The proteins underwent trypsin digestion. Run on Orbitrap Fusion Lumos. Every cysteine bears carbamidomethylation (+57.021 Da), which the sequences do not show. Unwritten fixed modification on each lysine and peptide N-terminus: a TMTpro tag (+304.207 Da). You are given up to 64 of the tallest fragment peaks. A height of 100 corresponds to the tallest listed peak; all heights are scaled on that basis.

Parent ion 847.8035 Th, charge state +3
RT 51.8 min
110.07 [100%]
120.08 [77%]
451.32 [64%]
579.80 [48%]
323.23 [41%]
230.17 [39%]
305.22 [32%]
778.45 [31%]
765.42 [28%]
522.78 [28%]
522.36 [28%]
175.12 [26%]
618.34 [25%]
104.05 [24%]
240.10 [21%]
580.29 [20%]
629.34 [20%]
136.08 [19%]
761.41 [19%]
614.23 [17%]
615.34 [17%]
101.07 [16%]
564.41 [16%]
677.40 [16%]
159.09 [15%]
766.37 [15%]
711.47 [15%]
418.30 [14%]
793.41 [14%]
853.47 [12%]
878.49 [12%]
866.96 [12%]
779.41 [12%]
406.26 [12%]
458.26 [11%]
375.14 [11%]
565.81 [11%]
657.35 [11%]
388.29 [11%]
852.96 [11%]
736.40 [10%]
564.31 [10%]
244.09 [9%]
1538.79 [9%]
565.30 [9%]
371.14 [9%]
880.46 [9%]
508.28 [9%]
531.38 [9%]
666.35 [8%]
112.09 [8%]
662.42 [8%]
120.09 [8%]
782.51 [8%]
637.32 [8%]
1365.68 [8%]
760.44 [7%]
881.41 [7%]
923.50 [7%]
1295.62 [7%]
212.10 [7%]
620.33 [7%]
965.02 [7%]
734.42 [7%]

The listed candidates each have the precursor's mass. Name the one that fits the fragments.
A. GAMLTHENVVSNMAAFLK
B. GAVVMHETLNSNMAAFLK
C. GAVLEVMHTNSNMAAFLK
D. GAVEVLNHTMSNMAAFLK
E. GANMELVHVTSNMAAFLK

Candidate A: GAMLTHENVVSNMAAFLK.

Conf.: confident
Matched peaks: 110.07: immonium H | 120.08: immonium F | 451.32: y1 | 579.80: b8++ | 305.22: intact tag | 778.45: b5 | 522.78: b7++ | 104.05: immonium M | 629.34: b9++ | 564.41: y2 | 677.40: b4 | 711.47: y3 | 779.41: b12++ | 458.26: b6++ | 564.31: b3 | 244.09: EN internal | 880.46: b14++ | 782.51: y4 | 760.44: b5-H2O | 620.33: b9-H2O++